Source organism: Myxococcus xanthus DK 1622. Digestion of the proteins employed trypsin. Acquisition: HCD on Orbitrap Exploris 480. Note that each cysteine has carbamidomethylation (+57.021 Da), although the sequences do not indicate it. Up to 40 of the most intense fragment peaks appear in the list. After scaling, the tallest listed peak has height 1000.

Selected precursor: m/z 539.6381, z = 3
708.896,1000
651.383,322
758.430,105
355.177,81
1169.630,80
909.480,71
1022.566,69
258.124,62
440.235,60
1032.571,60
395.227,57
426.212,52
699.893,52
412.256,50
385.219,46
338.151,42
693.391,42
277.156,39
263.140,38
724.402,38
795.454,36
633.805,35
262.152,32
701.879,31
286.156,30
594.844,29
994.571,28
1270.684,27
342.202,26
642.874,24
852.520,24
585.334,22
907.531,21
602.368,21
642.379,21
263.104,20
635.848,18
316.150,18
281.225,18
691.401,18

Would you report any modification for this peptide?
Nope.

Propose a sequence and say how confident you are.
TVDLRPLEANLFTK
Assignment confidence: 99%
Could also be: none close

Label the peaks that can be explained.
316.150: b3, 385.219: int. DLR, 395.227: y3, 585.334: b5, 594.844: y10^2, 642.379: y11-H2O^2, 642.874: y11-NH3^2, 651.383: y11^2, 693.391: y6, 699.893: y12-H2O^2, 708.896: y12^2, 758.430: y13^2, 1032.571: y9

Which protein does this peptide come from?
Uncharacterized protein TP-0789 domain-containing protein (MXAN_2427, Q1D9M6), residues 239 to 252.

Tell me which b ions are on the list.
b3 and b5.

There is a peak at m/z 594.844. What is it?
Ion: y10^2. m/z: 594.844. Corresponds to the last 10 residues (RPLEANLFTK), charge 2+.

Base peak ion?
The peak at m/z 708.896 comes from y12^2, that is, the last 12 residues (DLRPLEANLFTK), charge 2+.